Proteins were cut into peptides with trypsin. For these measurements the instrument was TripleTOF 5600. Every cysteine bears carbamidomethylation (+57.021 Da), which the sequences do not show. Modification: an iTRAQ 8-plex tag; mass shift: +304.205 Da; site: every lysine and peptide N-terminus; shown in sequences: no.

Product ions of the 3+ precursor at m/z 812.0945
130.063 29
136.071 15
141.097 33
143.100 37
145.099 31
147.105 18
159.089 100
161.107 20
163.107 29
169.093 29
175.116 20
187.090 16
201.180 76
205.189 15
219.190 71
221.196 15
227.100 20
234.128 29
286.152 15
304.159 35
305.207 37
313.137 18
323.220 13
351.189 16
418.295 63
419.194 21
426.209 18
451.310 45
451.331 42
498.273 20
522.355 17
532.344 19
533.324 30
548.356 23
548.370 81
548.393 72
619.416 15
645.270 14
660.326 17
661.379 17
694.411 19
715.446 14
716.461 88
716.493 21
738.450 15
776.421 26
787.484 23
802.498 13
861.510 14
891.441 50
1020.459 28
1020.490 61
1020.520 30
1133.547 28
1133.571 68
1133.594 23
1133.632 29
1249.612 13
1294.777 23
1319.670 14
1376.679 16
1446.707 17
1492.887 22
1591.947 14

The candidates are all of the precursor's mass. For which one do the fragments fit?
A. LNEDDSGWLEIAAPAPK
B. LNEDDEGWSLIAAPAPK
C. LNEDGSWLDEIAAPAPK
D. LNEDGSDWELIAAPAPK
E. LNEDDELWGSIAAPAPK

E. Matched ions (b and y): 10 for A, 11 for B, 9 for C, 9 for D and 13 for E.

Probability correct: 99%
Interpreted peaks:
159.089	imm W
418.295	b1+
451.310	y1+
532.344	b2+
548.370	y2+
619.416	y3+
661.379	b3+
716.461	y4+
776.421	b4+
787.484	y5+
891.441	b5+
1020.490	b6+
1133.571	b7+
1319.670	b8+
1376.679	b9+